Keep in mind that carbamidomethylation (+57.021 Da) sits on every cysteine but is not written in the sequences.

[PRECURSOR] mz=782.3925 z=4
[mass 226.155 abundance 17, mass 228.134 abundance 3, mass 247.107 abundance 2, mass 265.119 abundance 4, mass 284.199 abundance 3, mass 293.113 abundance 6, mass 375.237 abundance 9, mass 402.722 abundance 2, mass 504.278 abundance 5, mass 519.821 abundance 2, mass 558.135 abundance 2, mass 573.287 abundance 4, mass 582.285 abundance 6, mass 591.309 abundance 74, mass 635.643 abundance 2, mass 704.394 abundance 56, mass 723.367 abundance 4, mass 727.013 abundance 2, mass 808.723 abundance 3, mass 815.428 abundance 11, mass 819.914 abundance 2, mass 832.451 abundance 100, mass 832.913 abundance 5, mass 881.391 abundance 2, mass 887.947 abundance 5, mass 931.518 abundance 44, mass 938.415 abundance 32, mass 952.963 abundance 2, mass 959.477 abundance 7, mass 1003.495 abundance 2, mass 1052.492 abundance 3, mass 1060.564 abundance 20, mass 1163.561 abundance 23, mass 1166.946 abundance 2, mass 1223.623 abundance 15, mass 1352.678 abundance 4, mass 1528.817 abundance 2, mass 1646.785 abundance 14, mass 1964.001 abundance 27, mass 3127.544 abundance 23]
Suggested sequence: GFGSDRGFGGPKPVETGKEYEVQISEISR (prob. 0.99)
Formula: C137H212N38O46
Monoisotopic mass: 3125.5418 Da
Precursor mass error: -0.3 ppm
Explained intensity: 87%
Cleavages seen: 14 of 28
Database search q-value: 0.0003
Neutral mass: 3125.541 Da
Stretches of unproven order: G1-G9, P11-K12, P13-E15, T16-G17, I27-R29
Annotation:
mz,ion
226.155,int PK
228.134,int VQ
265.119,int EY-CO
293.113,int EY
375.237,y3+
504.278,y4+
582.285,b12++
591.309,y5+
704.394,y6+
815.428,y7-NH3+
819.914,y14++
832.451,y7+
881.391,b9+
887.947,b18++
931.518,y8+
938.415,b10+
1060.564,y9+
1163.561,b12+
1223.623,y10+
1352.678,y11+
1646.785,b17+
1964.001,y17+

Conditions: The sample is from Nitrososphaera viennensis EN76. Protein cleavage by trypsin. Measurements were performed with Q Exactive Plus as the instrument. The peak lists were processed by MaxQuant, which moves fragments of known charge to their 1+ m/z.